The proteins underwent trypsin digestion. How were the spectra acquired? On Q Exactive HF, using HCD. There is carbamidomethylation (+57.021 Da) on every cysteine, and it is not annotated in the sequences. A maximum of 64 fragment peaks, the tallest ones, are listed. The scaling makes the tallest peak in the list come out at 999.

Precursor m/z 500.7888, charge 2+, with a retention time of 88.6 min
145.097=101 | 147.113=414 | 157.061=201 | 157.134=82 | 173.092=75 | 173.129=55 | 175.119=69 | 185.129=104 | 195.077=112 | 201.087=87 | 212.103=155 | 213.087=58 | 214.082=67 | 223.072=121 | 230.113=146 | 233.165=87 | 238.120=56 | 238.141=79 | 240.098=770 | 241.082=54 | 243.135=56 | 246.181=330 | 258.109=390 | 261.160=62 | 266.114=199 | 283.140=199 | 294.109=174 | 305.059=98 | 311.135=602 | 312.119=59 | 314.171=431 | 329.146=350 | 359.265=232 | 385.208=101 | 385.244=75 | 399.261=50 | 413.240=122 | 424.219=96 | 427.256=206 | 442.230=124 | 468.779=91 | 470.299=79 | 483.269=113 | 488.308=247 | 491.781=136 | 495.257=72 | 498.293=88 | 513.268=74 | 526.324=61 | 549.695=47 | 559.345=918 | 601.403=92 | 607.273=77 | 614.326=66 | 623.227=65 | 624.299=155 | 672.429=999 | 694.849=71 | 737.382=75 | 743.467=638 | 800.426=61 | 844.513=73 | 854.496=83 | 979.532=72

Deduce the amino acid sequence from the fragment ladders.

Taking the precursor at m/z 500.7888 with its charge of 2+, we get a neutral mass of 999.563 Da.

From the C-terminus, the y series, with water plus one proton (19.018) as its origin:
y1 147.113: +128.095 = K
y2 246.181: +99.068 = V
y3 359.265: +113.084 = L/I
y4 488.308: +129.043 = E
y5 559.345: +71.037 = A
y6 672.429: +113.084 = L/I
y7 743.467: +71.038 = A
y8 844.513: +101.046 = T
The gap from the last y ion to the whole peptide (MH+) is 156.06, which corresponds to Q with the terminal +27.99

We read the b series from the N-terminus, starting from a proton (1.007):
b1 157.061: +156.054 = Q with the terminal +27.99
b2 258.109: +101.048 = T
b3 329.146: +71.037 = A
b4 442.230: +113.084 = L/I
b5 513.268: +71.038 = A

(+27.99)-QTALAELVK matches; calculated mass 999.560 Da. The ladders do not distinguish L from I.

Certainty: 0.90
Peak assignments: 145.097: int. TA-CO | 147.113: y1+ | 157.061: b1+ | 157.134: int. AL-CO | 173.092: int. TA | 185.129: int. AL | 201.087: int. AE | 230.113: a2+ | 240.098: b2-H2O+ | 241.082: b2-NH3+ | 243.135: int. EL | 246.181: y2+ | 258.109: b2+ | 311.135: b3-H2O+ | 312.119: b3-NH3+ | 314.171: int. LAE | 329.146: b3+ | 359.265: y3+ | 385.208: int. ALAE | 413.240: int. AELV | 424.219: b4-H2O+ | 427.256: int. LAEL | 442.230: b4+ | 470.299: y4-H2O+ | 488.308: y4+ | 491.781: precursor-H2O++ | 495.257: b5-H2O+ | 513.268: b5+ | 559.345: y5+ | 624.299: b6-H2O+ | 672.429: y6+ | 737.382: b7-H2O+ | 743.467: y7+ | 844.513: y8+